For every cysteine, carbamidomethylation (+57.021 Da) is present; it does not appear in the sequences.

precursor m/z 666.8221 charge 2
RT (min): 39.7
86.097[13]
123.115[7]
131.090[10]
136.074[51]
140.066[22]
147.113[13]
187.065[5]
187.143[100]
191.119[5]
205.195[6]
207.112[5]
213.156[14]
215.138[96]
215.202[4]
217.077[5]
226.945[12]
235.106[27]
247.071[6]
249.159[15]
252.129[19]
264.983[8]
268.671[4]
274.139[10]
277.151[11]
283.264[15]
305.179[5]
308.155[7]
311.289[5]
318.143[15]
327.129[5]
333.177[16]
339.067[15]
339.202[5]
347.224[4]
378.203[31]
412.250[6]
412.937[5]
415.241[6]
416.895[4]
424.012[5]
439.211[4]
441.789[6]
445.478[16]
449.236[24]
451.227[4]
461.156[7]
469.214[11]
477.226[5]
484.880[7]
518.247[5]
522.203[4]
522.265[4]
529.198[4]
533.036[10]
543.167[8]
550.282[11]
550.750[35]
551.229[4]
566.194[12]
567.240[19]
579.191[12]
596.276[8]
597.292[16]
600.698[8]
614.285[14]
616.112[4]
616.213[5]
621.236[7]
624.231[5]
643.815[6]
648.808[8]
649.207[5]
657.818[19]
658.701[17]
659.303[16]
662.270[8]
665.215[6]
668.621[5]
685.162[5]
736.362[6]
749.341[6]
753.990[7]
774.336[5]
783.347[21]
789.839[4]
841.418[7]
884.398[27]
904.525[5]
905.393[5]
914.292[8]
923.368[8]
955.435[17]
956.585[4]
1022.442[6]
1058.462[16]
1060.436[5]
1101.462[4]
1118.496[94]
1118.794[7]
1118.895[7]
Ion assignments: 147.113 -> y1 +K, 439.211 -> y3 +YE, 597.292 -> y5 +SA, 783.347 -> y7 +DA, 884.398 -> y8 +T, 955.435 -> y9 +A, 1118.496 -> y10 +Y, 215.138 -> b2 +TL, 378.203 -> b3 +Y, 449.236 -> b4 +A, 550.282 -> b5 +T, 736.362 -> b7 +DA, 469.214 -> y9-H2O++, 1101.462 -> y10-NH3, 550.750 -> y10-H2O++, 551.229 -> y10-NH3++, 187.143 -> a2, 657.818 -> parent-H2O++, 207.112 -> internal YA-CO, 235.106 -> internal YA, 249.159 -> internal LY-CO, 277.151 -> internal LY, 86.097 -> Imm-L/I, 136.074 -> Imm-Y
Potential peptides: {"TLYATDASAYEK": "very high"}
Mass error: +3.9 ppm | Bonds covered: 7 of 11 | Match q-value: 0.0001 | Taxon: Haloferax mediterranei | Residues whose order the peaks leave open: T1-L2, D6-A7, S8-A9, Y10-E11

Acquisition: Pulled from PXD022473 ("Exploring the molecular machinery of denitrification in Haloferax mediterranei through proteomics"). The sample originates from Haloferax mediterranei ATCC 33500. Conditions of this sample: strain: R-4 (ATCC 33500); material: membrane fraction (detergent micelles); genotype: wild type; treatment: anaerobic with 50 mM nitrate (denitrifying); time: 6 days anaerobic incubation; medium: 20% salt water with 0.5% yeast extract; extract: Triton X-100 solubilised membrane proteins; method: reversed-phase peptide LC, positive ESI QTOF, Auto MS/MS. Protease used: trypsin. Fragmentation: CID.